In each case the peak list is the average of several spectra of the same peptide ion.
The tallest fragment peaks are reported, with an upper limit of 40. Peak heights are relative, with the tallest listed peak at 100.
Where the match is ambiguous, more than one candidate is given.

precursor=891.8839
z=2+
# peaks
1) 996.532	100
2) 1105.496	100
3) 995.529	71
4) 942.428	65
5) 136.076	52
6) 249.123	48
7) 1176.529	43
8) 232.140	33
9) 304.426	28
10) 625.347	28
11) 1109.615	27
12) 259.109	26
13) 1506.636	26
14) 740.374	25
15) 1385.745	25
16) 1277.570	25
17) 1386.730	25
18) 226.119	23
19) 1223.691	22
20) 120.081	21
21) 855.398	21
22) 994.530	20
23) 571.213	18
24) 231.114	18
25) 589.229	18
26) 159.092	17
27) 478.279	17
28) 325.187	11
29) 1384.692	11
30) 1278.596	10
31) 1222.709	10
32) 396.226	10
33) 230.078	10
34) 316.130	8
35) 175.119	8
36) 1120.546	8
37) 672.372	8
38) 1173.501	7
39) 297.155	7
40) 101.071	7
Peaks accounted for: 175.12 is y1 | 232.14 is y2 | 478.28 is y4 | 625.35 is y5 | 740.37 is y6 | 855.40 is y7 | 942.43 is y8 | 1105.50 is y9 | 1176.53 is y10 | 1277.57 is y11 | 1506.64 is y14 | 259.11 is b2-H2O | 316.13 is b3-H2O | 589.23 is b6-H2O | 249.12 is a2 | 230.08 is int GGD | 120.08 is immonium F | 136.08 is immonium Y
Best match: EFGGDTAYSDDFFVGR (prob. 0.99)
Mods: none
Molecular formula: C80H107N19O28
Explained intensity: 54%
Cleavages seen: 11 of 15
Protein match: Outer membrane porin F (ompF, P02931)
Residues: 139-154
Organism: Escherichia coli
Order not fixed by the main ion series: E1-F2, G3-D5, F13-V14

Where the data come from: Sample from Escherichia coli. Method used for fragmentation: HCD.